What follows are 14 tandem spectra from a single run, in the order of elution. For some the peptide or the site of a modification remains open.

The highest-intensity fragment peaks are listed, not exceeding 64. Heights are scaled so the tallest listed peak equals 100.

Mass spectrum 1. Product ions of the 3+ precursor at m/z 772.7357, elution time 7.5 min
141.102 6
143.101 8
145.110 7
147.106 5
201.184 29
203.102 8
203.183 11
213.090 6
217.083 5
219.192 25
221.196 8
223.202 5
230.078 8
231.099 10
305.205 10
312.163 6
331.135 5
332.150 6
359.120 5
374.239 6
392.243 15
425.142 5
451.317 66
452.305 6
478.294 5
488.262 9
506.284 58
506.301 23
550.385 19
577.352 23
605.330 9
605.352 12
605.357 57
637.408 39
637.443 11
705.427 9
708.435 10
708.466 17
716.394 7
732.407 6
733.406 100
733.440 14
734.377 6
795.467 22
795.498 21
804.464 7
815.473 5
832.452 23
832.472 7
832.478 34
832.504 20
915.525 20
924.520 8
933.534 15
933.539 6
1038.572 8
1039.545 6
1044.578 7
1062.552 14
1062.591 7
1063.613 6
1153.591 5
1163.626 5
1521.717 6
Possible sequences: {"(itraq8)-SNVQVTETN(deam)NESASVK(itraq8)": "tentative", "(itraq8)-SNVQVTETNN(deam)ESASVK(itraq8)": "speculative", "(itraq8)-SNVQVTETNNESASVK(itraq8) with an M+1 precursor": "speculative"}
Observed mass: 2315.185 Da
Annotation, assuming the first:
451.317: y1
550.385: y2
637.408: y3
708.466: y4
795.498: y5
924.520: y6
1038.572: y7
1153.591: y8
392.243: b1
506.284: b2
605.357: b3
733.406: b4
832.478: b5
933.534: b6
1062.591: b7
1163.626: b8
1521.717: b11
716.394: b4-17
915.525: b6-18
1044.578: b7-18
478.294: a2
577.352: a3
217.083: internal TN(deam)
230.078: internal N(deam)N
359.120: internal N(deam)NE

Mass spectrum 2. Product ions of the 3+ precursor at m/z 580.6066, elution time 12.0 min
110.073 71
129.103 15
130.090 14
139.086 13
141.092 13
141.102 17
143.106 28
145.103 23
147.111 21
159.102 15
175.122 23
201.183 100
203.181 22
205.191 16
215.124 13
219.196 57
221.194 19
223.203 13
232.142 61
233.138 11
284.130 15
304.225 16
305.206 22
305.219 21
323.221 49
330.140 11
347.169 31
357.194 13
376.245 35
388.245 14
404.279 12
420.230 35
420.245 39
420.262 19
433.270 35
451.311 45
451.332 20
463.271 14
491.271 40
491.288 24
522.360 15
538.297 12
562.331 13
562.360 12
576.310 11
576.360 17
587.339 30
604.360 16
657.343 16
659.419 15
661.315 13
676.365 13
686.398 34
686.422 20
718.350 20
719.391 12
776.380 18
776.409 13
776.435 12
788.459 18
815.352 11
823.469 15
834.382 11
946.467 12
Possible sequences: {"(itraq8)-DAIDGMN(deam)GSNLDGR": "fair", "(itraq8)-DAIDGMNGSNLDGR with an M+1 precursor": "speculative"}
Deamidation and a 13C precursor both add about 1 Da.
Observed mass: 1738.798 Da
Annotation, assuming the first:
175.122: y1
232.142: y2
347.169: y3
661.315: y6
718.350: y7
420.245: b1
491.271: b2
604.360: b3
719.391: b4
776.409: b5
330.140: y3-17
815.352: y8-18
576.360: a3

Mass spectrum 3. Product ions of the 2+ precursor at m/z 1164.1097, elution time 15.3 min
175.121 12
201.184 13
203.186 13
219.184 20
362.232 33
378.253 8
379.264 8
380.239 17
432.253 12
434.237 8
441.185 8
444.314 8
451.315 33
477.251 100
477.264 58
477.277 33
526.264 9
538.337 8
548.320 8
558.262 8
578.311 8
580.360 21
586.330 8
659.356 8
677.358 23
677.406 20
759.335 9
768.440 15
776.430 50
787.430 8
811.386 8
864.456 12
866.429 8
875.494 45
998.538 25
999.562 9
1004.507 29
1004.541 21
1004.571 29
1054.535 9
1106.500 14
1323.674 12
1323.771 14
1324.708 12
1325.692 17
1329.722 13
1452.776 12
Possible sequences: {"(itraq8)-GN(deam)TVVVEPIDTESTEK(itraq8)": "firm"}
Error: -13.6 ppm | Cleavages seen: 8 of 15 | Observed mass: 2326.205 Da
Annotation:
451.315: y1
580.360: y2
768.440: y4
998.538: y6
1323.674: y9
362.232: b1
477.264: b2
578.311: b3
1004.571: b7
1329.722: b10
659.356: b4-18

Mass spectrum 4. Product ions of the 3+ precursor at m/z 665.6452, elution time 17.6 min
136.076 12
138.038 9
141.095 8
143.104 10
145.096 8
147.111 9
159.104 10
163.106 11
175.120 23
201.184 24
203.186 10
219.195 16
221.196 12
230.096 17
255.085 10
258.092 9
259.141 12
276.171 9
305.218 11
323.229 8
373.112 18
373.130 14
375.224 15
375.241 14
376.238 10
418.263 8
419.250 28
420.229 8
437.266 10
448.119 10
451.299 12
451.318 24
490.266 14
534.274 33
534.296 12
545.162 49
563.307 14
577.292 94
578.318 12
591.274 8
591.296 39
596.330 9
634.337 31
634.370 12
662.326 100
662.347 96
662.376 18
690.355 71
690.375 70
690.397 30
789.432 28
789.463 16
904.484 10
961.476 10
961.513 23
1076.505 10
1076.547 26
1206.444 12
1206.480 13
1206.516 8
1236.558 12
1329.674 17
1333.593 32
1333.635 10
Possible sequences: {"(itraq8)-NN(deam)GAPC(cam)DGDVLSDVTR": "good"}
Error: -9.0 ppm | Cleavages seen: 15 of 15 | From protein: DUF7705 domain-containing protein (Ahy_A09g045151, A0A445BLP2) | Observed mass: 1993.914 Da
Annotation:
175.120: y1
276.171: y2
375.241: y3
490.266: y4
577.292: y5
690.375: y6
789.432: y7
904.484: y8
961.513: y9
1076.505: y10
1236.558: y11
1333.593: y12
419.250: b1
534.274: b2
591.296: b3
662.347: b4
1206.516: b9
259.141: y2-17
563.307: a3
230.096: internal PC(cam)-28
258.092: internal PC(cam)

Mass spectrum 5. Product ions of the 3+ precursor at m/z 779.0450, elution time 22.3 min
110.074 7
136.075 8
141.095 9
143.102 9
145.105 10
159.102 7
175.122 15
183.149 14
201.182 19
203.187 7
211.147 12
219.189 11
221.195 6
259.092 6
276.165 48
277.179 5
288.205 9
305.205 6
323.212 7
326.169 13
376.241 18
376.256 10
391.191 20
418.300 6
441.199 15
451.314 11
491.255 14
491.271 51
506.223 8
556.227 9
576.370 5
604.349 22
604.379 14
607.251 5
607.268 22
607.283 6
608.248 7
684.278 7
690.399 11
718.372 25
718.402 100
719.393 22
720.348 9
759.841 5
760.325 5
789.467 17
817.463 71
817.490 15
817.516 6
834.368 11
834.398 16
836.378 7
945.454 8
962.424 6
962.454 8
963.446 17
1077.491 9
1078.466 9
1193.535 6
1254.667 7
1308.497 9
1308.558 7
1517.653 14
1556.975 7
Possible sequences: {"(itraq8)-ADLNVPLDDN(deam)QNITDDTR with an M+1 precursor": "fair", "(itraq8)-ADLNVPLDDNQ(deam)NITDDTR with an M+1 precursor": "speculative"}
Observed mass: 2334.113 Da (M+1 peak)
Annotation, assuming the first:
175.122: y1
276.165: y2
391.191: y3
506.223: y4
607.268: y5
720.348: y6
834.398: y7
962.454: y8
1077.491: y9
1517.653: y13
376.256: b1
491.271: b2
604.349: b3
718.402: b4
817.463: b5
576.370: a3
326.169: internal PLD
441.199: internal PLDD
556.227: internal PLDDN(deam)
684.278: internal PLDDN(deam)Q

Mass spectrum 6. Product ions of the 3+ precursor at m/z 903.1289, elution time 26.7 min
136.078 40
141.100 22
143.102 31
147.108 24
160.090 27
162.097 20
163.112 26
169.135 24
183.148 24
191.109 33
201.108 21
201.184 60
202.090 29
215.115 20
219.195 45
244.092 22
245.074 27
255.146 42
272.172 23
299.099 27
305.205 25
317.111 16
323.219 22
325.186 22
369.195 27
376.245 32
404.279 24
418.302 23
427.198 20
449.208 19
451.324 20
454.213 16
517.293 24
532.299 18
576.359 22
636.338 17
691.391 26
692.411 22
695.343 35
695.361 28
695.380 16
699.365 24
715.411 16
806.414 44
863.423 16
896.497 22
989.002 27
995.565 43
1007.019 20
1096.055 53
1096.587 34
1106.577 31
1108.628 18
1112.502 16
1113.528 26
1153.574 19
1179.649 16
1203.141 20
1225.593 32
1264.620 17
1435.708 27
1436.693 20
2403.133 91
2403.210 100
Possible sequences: {"(itraq8)-PDVDNSLARPILGGSSEYPYPR": "fair"}
Observed mass: 2706.365 Da
Annotation:
272.172: y2
695.343: y5
1112.502: y10
1225.593: y11
1435.708: y13
989.002: y18^2
1096.055: y20^2
1153.574: y21^2
517.293: b2
1007.019: b17^2
255.146: y2-17
136.078: imm Y

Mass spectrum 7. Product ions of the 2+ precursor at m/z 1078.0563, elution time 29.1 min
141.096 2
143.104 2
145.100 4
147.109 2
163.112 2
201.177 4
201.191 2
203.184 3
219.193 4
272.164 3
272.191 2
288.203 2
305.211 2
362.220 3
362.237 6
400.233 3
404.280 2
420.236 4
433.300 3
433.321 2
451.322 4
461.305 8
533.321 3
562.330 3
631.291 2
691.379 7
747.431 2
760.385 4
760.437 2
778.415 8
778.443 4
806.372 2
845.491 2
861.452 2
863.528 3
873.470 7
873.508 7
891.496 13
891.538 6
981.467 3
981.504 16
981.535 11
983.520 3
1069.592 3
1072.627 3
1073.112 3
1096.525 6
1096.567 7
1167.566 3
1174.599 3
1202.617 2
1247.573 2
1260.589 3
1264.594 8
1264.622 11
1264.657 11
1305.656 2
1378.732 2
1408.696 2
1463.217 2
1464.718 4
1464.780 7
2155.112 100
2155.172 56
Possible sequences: {"(itraq8)-GVTESIPAN(deam)SFLAYQPR": "firm"}
Error: -13.1 ppm | Cleavages seen: 11 of 16 | Observed mass: 2154.098 Da
Annotation:
272.164: y2
400.233: y3
981.504: y8
1096.525: y9
1167.566: y10
1264.622: y11
1464.718: y13
362.237: b1
461.305: b2
691.379: b4
778.415: b5
891.496: b6
1174.599: b9
1408.696: b11
1247.573: y11-17
873.508: b6-18
433.300: a2
2155.112: parent
305.211: tag ion

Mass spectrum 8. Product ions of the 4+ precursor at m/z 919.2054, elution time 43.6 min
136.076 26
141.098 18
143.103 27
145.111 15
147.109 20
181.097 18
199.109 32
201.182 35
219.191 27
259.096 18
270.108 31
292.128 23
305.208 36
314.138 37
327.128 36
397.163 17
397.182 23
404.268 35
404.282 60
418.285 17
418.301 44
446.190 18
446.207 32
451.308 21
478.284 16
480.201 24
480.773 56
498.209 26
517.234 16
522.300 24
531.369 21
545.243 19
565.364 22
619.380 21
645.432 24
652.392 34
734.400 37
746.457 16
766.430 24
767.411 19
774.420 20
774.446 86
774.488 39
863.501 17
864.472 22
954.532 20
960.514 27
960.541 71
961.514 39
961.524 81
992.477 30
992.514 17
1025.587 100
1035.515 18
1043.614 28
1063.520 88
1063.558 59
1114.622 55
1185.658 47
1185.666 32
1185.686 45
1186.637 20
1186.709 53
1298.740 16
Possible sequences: {"(itraq8)-VSQN(deam)GSNAPGDGFAFFIAPTDTTIPPNSGGK(itraq8)": "good"}
Error: -16.2 ppm | Cleavages seen: 11 of 30 | Observed mass: 3672.792 Da
Annotation:
565.364: y3
652.392: y4
766.430: y5
863.501: y6
960.541: y7
480.773: y7^2
960.514: y16^2
404.282: b1
619.380: b3
734.400: b4
992.477: b7
1063.520: b8
270.108: internal PGD
327.128: internal PGDG

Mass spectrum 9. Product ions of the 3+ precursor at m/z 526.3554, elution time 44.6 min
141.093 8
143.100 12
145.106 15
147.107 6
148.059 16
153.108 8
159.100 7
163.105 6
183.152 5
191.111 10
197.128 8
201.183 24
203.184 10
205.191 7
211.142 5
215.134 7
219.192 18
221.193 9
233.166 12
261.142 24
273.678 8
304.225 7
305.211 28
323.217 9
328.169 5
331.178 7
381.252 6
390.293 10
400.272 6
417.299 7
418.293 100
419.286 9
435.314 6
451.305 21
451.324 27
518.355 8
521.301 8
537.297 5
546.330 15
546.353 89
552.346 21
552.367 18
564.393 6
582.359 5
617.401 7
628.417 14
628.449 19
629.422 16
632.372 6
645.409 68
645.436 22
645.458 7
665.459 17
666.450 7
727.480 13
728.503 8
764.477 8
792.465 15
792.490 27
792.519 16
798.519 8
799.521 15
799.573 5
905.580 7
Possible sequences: {"(itraq8)-IPLVALITK(itraq8) with an M+1 precursor": "good"}
Cleavages seen: 4 of 8 | Observed mass: 1576.044 Da (M+1 peak)
Annotation:
451.324: y1
552.367: y2
665.459: y3
418.293: b1
381.252: y4-17^2
305.211: tag ion

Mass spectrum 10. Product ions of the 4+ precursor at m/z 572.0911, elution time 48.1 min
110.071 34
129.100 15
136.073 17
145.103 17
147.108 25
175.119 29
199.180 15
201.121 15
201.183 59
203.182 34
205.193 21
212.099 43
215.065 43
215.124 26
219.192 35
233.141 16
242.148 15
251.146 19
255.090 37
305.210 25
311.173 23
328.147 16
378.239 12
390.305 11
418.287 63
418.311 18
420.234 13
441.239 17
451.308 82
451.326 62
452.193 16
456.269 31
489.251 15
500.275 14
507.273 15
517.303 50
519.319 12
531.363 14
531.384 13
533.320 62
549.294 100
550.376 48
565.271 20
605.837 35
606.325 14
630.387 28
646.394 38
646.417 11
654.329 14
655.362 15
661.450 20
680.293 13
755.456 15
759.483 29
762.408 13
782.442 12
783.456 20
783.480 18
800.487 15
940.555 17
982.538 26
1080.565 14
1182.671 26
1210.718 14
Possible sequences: {"(itraq8)-IN(deam)LHQADLVVDVLVK(itraq8)": "firm"}
Error: -11.5 ppm | Cleavages seen: 12 of 14 | Observed mass: 2284.335 Da
Annotation:
451.326: y1
550.376: y2
418.287: b1
533.320: b2
646.417: b3
783.456: b4
456.269: b5^2
982.538: b6
549.294: b7^2
605.837: b8^2
655.362: b9^2
762.408: b11^2
1080.565: b7-17
390.305: a1
110.071: imm H
305.210: tag ion

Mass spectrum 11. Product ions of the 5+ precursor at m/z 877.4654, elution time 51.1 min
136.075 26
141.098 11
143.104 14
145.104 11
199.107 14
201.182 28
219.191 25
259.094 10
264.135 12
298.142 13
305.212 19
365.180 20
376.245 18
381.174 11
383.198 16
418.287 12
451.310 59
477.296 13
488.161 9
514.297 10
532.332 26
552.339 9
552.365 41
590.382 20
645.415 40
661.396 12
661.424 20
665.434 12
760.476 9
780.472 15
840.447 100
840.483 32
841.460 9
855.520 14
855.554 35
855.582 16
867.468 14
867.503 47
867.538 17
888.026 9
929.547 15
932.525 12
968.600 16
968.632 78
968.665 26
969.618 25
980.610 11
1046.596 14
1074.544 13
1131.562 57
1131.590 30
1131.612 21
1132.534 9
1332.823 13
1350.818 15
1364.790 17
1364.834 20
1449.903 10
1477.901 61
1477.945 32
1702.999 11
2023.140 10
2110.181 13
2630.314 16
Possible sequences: {"(itraq8)-ATIAVGDK(itraq8)LPEATFSYLDDAGEVQTTTISDLTK(itraq8)": "firm"}
Error: -13.8 ppm | Cleavages seen: 17 of 32 | Observed mass: 4382.291 Da
Annotation:
451.310: y1
552.365: y2
665.434: y3
780.472: y4
867.503: y5
980.610: y6
376.245: b1
477.296: b2
590.382: b3
661.424: b4
760.476: b5
932.525: b7
1364.834: b8
1477.901: b9
888.026: b12^2
2023.140: b14
2110.181: b15
840.447: y13-17^2
929.547: b13-18^2
1046.596: b15-18^2
136.075: imm Y
305.212: tag ion

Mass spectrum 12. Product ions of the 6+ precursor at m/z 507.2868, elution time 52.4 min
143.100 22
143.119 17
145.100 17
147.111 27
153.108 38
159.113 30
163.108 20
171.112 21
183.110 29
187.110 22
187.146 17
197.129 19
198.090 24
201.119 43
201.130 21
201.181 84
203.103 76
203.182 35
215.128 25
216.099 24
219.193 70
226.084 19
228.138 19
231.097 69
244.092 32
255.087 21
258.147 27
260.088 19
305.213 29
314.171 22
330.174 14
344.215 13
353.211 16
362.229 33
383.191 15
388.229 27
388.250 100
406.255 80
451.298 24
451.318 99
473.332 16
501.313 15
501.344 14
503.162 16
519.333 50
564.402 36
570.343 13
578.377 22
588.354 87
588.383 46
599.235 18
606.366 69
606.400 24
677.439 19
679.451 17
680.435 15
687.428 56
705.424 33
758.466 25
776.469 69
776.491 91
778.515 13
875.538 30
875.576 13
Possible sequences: {"(itraq8)-TLSVAVINESGDINTITEVVDLK(itraq8)": "fair"}
Observed mass: 3037.677 Da
Annotation:
451.318: y1
564.402: y2
406.255: b1
519.333: b2
606.366: b3
776.491: b5
875.538: b6
501.344: b2-18
588.354: b3-18
687.428: b4-18
758.466: b5-18
578.377: a3
260.088: internal SGD
314.171: internal VVD
305.213: tag ion

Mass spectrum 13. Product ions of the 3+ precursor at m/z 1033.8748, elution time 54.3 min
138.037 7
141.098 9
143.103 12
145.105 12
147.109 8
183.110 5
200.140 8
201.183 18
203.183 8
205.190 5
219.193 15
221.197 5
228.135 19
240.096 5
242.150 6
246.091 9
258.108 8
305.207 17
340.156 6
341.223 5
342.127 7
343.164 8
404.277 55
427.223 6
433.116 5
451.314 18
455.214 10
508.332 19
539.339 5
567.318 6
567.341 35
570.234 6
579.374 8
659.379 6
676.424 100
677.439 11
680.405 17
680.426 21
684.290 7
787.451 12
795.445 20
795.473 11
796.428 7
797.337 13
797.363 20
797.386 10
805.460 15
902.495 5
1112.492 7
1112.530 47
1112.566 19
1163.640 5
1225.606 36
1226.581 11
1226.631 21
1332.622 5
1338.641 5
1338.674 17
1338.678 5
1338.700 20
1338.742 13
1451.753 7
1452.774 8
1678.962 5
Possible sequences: {"(itraq8)-VYLN(deam)SDDLLLNLQEMNLEPAGK(itraq8) with an M+1 precursor": "tentative", "(itraq8)-VYLN(deam)SDDLLLN(deam)LQEMNLEPAGK(itraq8)": "speculative", "(itraq8)-VYLN(deam)SDDLLLNLQ(deam)EMNLEPAGK(itraq8)": "speculative"}
Observed mass: 3098.603 Da (M+1 peak)
Annotation, assuming the first:
451.314: y1
508.332: y2
579.374: y3
676.424: y4
805.460: y5
1163.640: y8
404.277: b1
567.341: b2
680.426: b3
795.445: b4
1112.530: b7
1225.606: b8
1338.700: b9
1451.753: b10
787.451: y5-18
539.339: a2
228.135: internal LN
240.096: internal QE-18
258.108: internal QE
433.116: internal N(deam)SDD

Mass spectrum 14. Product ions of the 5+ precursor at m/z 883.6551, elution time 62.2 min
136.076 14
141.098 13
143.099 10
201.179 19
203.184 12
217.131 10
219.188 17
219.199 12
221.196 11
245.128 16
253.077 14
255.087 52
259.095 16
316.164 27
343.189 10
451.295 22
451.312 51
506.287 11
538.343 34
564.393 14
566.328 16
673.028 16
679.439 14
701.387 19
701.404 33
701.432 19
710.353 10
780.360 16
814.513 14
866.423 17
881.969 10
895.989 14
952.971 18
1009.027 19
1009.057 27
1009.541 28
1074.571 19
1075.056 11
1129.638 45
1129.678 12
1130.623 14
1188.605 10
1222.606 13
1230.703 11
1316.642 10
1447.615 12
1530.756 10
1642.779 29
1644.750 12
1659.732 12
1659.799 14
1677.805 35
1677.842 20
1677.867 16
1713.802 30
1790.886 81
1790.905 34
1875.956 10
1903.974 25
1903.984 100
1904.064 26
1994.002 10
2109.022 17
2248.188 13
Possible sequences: {"(itraq8)-GGSIPMHTHPGATELLIMVEGEITAGFMTPFALYSK(itraq8) with an M+2 precursor": "good"}
Cleavages seen: 14 of 35 | Observed mass: 4413.239 Da (M+2 peak)
Annotation:
451.312: y1
538.343: y2
701.404: y3
814.513: y4
1129.638: y7
1230.703: y8
506.287: b3
1222.606: b9
1677.842: b14
1790.905: b15
1903.984: b16
1009.057: b17^2
673.028: b17^3
1074.571: b18^2
1188.605: b20^2
1075.056: y17-17^2
2248.188: y18-17
1530.756: b13-18
1659.799: b14-18
1790.886: b32-18^2
316.164: internal PFA
136.076: imm Y

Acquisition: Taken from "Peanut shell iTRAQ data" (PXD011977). Derived from Arachis hypogaea. Experimental condition: run type: fraction series; material: shell; extract: high-pH reversed-phase peptide fraction; itraq channels: mixed treatment conditions. Cleavage enzyme: trypsin. MS/MS acquired on TripleTOF 5600.